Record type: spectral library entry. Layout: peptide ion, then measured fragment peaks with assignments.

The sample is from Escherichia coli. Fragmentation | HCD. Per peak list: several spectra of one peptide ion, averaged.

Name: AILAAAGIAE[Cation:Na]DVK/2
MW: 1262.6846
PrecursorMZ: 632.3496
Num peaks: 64
101.07 62
102.06 38
110.07 305
113.17 42
120.08 152
129.10 348 y1-H2O
130.09 358 y1-NH3
136.08 305
143.12 58 int GI-CO
147.11 579 y1
157.13 999 a2
158.09 53
169.10 47
169.13 39
171.11 46 int GI
173.09 40
173.13 192
175.12 209
185.16 51
186.13 37
187.11 71
197.13 46
199.18 72 int IL-CO
201.12 89
214.12 44 int AAA
216.10 39
227.18 50 int IL
228.17 39 y2-H2O
246.18 372 y2
256.17 64 int LAA
298.21 198 b3
327.20 39 int LAAA
361.21 39 y3
369.25 48 b4
473.76 38
540.29 48 y11++
569.30 395
571.32 202
625.28 38
650.27 78
675.41 60
682.39 291
696.32 58
721.31 158
753.38 120 y7
762.41 46
767.36 84
795.47 196
824.41 199 y8
834.40 287
838.39 130
875.50 101 a10
877.44 37 y9-H2O
895.45 347 y9
903.49 81 b10
946.53 320
948.48 68 y10-H2O
951.48 120
966.49 611 y10
1018.52 876 b11
1061.56 47 y11-H2O
1062.56 63
1079.57 525 y11
1089.59 44
Conf.: 0.99

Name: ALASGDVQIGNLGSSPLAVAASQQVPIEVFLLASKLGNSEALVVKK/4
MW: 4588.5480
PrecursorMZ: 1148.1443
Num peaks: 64
334.18 88
344.16 161 int SQQ
352.19 312
374.28 153 y3
381.25 130 int PLAV
443.23 89 int SQQV
452.29 106 int PLAVA
473.34 96 y4
486.23 85
497.23 105 b6-H2O
514.26 129
515.24 178 b6
586.32 142 a7
596.30 131 b7-H2O
612.34 110
614.31 418 b7
676.84 80
683.37 87
724.36 101 b8-H2O
725.36 139
742.37 513 b8
780.39 83
782.41 81
790.92 130
826.44 208
837.44 123 b9-H2O
855.46 747 b9
867.47 85
896.48 163
911.49 82
1009.55 80
1026.52 153 b11
1044.60 210 y10
1122.59 93 b12-NH3
1128.17 999 y21++
1139.61 433 b12
1157.69 180 y11
1177.71 547 y22++
1233.23 146 y23-NH3++
1241.74 498 y23++
1284.67 88
1285.77 80 y12
1297.26 167 y24-NH3++
1305.77 234 y24++
1334.67 86
1335.67 109
1341.27 92
1349.28 644 y25++
1352.68 265 b15-H2O
1370.69 376 b15
1372.81 171 y13
1376.30 87 y26-NH3++
1384.80 503 y26++
1411.81 114 y27-NH3++
1420.32 432 y27++
1444.85 126
1469.85 185 y28++
1505.88 109
1556.93 92 y15
1610.94 131
1651.86 125 b18
1751.93 81
1817.09 80 y17
2255.34 157 y21
Conf.: 0.99

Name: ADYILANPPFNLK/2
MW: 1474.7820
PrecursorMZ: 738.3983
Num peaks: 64
104.05 38
110.07 48
115.09 48
116.07 46
120.08 97 imm. F
129.10 97 y1-H2O
130.09 39 y1-NH3
136.08 816 imm. Y
147.08 50
147.11 79 y1
169.13 37
175.12 47
183.15 75
185.13 39 int LA
185.17 39
187.07 47 b2
197.13 37
199.18 41 int IL-CO
200.14 43 int NL-CO
211.14 72
212.10 100 int NP
215.14 412
226.12 186
227.18 47 int IL
228.13 45 int NL
229.16 153
230.11 98
244.13 257
249.16 115 int YI-CO
260.20 43 y2
261.12 35
277.15 82 int YI
279.10 48 int DY
300.16 53
308.20 51
316.19 70
340.16 162
350.14 520 b3
374.24 52 y3
391.24 39
392.18 65 int DYI
417.21 59
418.20 43
435.22 125 a4
453.25 157
463.22 168 b4
534.26 50
541.31 61
569.31 89 int PPFNL
576.30 59 b5
587.32 79
595.36 106
606.33 126
618.36 124 y5
620.34 102
638.35 160
697.40 80
698.39 89 y6-NH3
715.41 999 y6
812.43 51 y7-NH3
829.46 204 y7
852.48 440
900.49 219 y8
1013.58 212 y9
Conf.: 0.99

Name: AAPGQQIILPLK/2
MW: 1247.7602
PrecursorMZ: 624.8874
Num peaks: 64
101.07 323 imm. Q
110.07 141
115.09 306 a2
120.08 338
127.09 106
129.07 70
129.10 395 y1-H2O
130.09 359 y1-NH3
136.08 163
143.08 113 b2
147.11 659 y1
155.08 228
157.13 50
169.13 111
172.11 136
175.12 119
183.15 386
185.16 68
186.09 113
197.13 59
199.18 52
201.12 145
213.16 71
214.15 59
217.14 81
226.08 50
226.12 51 int APG
229.12 62
233.16 202
240.10 55
242.15 105
255.15 94
257.12 66
260.20 214 y2
261.16 148
283.14 503 int PGQ
300.17 121
314.15 109 int GQQ
339.24 51 y3-H2O
353.18 66
355.23 87 int QII
357.25 999 y3
383.20 59
394.17 75
411.20 383 int PGQQ
427.23 80 int GQQI
467.81 61
470.33 300 y4
479.26 62
496.29 108
507.26 109
524.28 311 int PGQQI
540.31 46
545.34 68 y10-NH3++
553.85 356 y10++
583.42 129 y5
609.37 53
620.34 71
637.37 218 int PGQQII
696.50 110 y6
733.42 52
807.53 48 y7-NH3
824.56 93 y7
1009.64 144 y9
Conf.: 0.99